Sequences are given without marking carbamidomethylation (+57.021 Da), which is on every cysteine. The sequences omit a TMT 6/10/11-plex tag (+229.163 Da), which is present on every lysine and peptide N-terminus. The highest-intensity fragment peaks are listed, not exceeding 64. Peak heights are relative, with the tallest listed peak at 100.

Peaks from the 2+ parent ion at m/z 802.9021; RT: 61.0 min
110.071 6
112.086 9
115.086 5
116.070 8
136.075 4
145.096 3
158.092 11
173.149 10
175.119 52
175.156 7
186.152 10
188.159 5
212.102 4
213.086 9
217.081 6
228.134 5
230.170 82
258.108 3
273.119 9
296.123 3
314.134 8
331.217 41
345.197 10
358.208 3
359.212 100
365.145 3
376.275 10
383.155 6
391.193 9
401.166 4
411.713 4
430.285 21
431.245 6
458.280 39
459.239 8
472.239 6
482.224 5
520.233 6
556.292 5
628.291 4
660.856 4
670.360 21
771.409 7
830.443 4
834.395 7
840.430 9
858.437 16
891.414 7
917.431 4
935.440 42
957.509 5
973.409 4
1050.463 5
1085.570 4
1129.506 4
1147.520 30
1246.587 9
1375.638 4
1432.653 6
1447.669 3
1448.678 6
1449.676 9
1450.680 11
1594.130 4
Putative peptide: Q[Deamidated]VPDTSVQETDR (99%)
Modifications: deamidation on Q1 | Chemical formula: C63[13C]4H110N17[15N]O27 | Monoisotopic mass: 1603.7892 Da | Precursor error: +0.3 ppm | Explained intensity: 76% | Cleavages seen: 10 of 11 | Protein: ER membrane protein complex subunit 4 (EMC4, Q5J8M3) | Position in protein: 51-62 | Taxon: Homo sapiens | Residues the ladder does not order: T10-D11
Peak identities: y1 = 175.119 | y3 = 391.193 | y4 = 520.233 | y7 = 834.395 | y8 = 935.440 | y9 = 1050.463 | y10 = 1147.520 | y11 = 1246.587 | b1 = 359.212 | b2 = 458.280 | b4 = 670.360 | b5 = 771.409 | b6 = 858.437 | b7 = 957.509 | b8 = 1085.570 | y1-NH3 = 158.092 | y2-NH3 = 273.119 | y8-H2O = 917.431 | y10-H2O = 1129.506 | b6-H2O = 840.430 | a1 = 331.217 | a2 = 430.285 | a6 = 830.443 | int. PD = 213.086 | int. DT = 217.081 | int. VQ = 228.134 | int. QE = 258.108 | int. PDT-H2O = 296.123 | int. PDT = 314.134 | int. PDTS = 401.166 | int. PDTSVQ = 628.291 | imm(R-NH3) = 112.086 | intact tag = 230.170

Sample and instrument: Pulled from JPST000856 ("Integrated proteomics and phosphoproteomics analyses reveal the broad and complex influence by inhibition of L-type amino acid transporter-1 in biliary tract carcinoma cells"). Material from Homo sapiens was analysed. The sample: strain: HuCCT1; material: biliary tract cancer cells; extract: whole proteome. enzyme=trypsin. Note that the instrument was Q Exactive.